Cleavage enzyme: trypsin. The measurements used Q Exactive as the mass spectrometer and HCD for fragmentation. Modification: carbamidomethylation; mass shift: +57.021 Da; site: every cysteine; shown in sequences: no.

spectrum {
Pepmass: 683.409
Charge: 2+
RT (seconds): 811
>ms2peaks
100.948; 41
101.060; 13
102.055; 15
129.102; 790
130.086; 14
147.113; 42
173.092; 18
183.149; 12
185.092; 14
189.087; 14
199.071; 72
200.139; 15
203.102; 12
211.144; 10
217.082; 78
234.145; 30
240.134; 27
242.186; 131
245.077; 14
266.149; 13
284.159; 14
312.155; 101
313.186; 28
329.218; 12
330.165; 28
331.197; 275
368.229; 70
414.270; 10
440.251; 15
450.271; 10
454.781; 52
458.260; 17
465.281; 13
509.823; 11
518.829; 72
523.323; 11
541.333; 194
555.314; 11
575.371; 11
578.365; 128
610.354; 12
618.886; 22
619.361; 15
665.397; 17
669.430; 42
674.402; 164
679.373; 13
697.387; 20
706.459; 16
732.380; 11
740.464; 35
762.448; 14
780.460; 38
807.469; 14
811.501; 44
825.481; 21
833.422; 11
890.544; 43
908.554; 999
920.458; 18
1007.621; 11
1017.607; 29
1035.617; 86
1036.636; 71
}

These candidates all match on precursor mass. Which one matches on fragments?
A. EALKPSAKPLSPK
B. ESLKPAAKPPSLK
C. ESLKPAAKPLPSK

C fits best. Tally of matched b and y ions: 10 for A, 18 for B and 20 for C.

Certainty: confident, 99%
Labelled peaks: y9 at 908.55 | y1-H2O at 129.10 | y3 at 331.20 | y5 at 541.33 | precursor-H2O 2+ at 674.40 | internal-LK at 242.19 | internal-PAAKPL at 578.37 | b3-H2O at 312.16 | b10 at 1035.62 | b2 at 217.08 | b2-H2O at 199.07 | y10 2+ at 518.83 | internal-KPAA at 368.23 | y9 2+ at 454.78 | y8 at 811.50 | y9-H2O at 890.54 | y1 at 147.11 | y6 at 669.43 | y7 at 740.46 | y2 at 234.15 | b10-H2O at 1017.61 | b3 at 330.17 | y3-H2O at 313.19 | internal-PAA at 240.13 | y12 2+ at 618.89 | b8 at 825.48 | b7 at 697.39 | b4 at 458.26 | internal-AK at 200.14 | a1 at 102.06 | b4-H2O at 440.25 | y1-NH3 at 130.09 | a2 at 189.09 | b8-H2O at 807.47 | internal-PS at 185.09 | b7-H2O at 679.37 | internal-PAAKP at 465.28 | internal-SLK at 329.22 | b12 2+ at 610.35 | internal-PL-CO at 183.15 | y5-H2O at 523.32 | y11 2+ at 575.37 | y10-H2O 2+ at 509.82 | b5 at 555.31 | a10 at 1007.62 | internal-PL at 211.14